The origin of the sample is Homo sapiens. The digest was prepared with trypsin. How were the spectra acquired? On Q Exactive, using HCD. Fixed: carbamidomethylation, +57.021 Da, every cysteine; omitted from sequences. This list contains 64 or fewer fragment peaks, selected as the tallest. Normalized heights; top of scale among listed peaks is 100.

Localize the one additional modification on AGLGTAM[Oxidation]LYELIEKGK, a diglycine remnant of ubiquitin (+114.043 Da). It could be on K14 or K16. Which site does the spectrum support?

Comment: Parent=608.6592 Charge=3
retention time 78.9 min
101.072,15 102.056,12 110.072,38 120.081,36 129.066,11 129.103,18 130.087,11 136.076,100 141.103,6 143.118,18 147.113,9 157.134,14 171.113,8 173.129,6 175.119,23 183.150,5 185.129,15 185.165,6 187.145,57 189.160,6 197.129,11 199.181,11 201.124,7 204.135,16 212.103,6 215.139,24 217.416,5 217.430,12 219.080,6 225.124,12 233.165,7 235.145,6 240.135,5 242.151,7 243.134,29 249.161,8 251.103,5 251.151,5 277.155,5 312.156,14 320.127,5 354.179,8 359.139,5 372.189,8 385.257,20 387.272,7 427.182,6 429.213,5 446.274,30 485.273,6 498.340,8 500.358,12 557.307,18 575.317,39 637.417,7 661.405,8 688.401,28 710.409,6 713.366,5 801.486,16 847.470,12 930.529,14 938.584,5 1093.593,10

Position of the modification: K14. Written out: AGLGTAM[Oxidation]LYELIEK[GG]GK. ion(s): y1 at 147.113 and y2 at 204.135 | fits: K14 | does not fit: K16.

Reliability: 99%
Fragment matches:
- a2, 101.072
- imm. E, 102.056
- b2, 129.066
- y1-H2O, 129.103
- y1-NH3, 130.087
- imm. Y, 136.076
- y1, 147.113
- y2, 204.135
- b3, 242.151
- internal TAM[Oxidation], 320.127
- internal EK[GG]G, 429.213
- y3, 446.274
- internal IEK[GG], 485.273
- y4-H2O, 557.307
- y4, 575.317
- y5, 688.401
- b8-H2O, 713.366
- y6, 801.486
- y7, 930.529
- y8, 1093.593